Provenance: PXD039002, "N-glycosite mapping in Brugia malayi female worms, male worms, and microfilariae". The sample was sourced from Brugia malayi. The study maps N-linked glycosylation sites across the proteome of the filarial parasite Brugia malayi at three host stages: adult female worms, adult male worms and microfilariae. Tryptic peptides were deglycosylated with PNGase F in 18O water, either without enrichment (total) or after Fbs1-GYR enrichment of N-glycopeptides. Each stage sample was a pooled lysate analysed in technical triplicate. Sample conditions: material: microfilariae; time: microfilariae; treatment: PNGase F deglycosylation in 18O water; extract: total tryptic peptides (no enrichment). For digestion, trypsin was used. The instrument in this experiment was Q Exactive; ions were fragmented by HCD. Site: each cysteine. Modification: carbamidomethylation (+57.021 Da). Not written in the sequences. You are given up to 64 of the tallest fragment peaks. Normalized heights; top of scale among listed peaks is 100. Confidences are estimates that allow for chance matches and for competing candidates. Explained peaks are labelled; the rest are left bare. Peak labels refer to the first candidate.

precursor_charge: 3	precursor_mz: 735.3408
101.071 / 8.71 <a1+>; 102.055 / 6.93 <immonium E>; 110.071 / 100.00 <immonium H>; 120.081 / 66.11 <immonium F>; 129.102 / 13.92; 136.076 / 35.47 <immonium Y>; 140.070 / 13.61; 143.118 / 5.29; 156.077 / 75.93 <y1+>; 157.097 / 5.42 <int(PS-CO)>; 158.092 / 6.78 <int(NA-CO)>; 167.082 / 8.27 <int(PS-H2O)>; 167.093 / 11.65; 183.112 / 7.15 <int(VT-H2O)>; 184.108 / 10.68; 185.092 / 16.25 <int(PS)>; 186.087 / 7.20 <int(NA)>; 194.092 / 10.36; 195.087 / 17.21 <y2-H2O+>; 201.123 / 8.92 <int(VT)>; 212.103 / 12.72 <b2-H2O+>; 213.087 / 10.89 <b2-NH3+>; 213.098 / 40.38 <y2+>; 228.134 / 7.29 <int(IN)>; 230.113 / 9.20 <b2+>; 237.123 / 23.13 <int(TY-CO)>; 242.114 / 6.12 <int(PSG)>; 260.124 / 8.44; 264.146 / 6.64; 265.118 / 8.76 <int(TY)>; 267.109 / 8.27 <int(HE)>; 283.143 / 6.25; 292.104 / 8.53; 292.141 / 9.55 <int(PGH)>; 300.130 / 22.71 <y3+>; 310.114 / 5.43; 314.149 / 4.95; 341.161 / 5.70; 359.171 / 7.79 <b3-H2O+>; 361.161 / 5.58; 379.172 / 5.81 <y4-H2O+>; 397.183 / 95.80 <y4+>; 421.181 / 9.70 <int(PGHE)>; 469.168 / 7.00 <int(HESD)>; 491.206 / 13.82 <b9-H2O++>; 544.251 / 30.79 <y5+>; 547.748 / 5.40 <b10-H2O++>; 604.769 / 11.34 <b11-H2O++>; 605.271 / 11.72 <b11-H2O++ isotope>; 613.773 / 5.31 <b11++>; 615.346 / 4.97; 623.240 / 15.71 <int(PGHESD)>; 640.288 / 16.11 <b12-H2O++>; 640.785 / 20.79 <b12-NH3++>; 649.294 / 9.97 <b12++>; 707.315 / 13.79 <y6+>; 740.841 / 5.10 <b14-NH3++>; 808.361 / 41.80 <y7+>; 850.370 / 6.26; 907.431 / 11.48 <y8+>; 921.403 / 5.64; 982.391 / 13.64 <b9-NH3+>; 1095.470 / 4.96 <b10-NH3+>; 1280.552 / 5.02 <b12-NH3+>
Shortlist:
#1 QTFPGHESDINAVTYFPSGH, probability 0.99
Mods: none | Molecular formula: C99H138N26O32 | Monoisotopic mass: 2202.9970 Da | Precursor mass error: +1.6 ppm | Backbone bonds with an ion: 10 of 19 | From protein: Guanine nucleotide-binding protein subunit beta-1 (bma-gpb-1, A0A0K0J9V3) | Position in protein: 220-239 | Measured neutral mass: 2203.001 Da | Order taken from the database: Q1-T2, F3-N11